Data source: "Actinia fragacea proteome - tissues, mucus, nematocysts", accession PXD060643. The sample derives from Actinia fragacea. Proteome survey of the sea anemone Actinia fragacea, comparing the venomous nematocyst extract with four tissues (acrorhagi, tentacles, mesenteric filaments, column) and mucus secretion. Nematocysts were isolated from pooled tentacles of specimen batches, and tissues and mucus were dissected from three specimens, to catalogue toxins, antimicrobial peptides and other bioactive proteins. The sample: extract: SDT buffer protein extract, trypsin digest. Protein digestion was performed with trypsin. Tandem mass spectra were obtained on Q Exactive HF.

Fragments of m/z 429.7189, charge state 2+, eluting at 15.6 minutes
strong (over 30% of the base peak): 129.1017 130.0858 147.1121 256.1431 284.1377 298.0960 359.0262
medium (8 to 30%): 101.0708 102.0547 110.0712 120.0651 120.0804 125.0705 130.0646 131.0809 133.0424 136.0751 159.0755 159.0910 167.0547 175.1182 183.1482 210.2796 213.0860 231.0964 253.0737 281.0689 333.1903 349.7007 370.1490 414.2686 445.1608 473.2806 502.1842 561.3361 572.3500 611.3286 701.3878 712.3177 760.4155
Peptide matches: {"C[Carbamidomethyl]HFGPIK": "confident, 99%"}
Chemical formula: C39H59N11O9S; Precursor mass error: +1.7 ppm; Cleavages seen: 5 of 6; From protein: Betaine--homocysteine S-methyltransferase 1-like (LOC116294619, A0A6P8HSE7); Location: 211-217
Assignments:
  110.0712 immonium H
  120.0804 immonium F
  129.1017 y1-18
  130.0858 y1-17
  133.0424 a1
  147.1121 y1
  298.0960 b2
  349.7007 y6^2
  414.2686 y4
  445.1608 b3
  502.1842 b4
  561.3361 y5
  712.3177 b6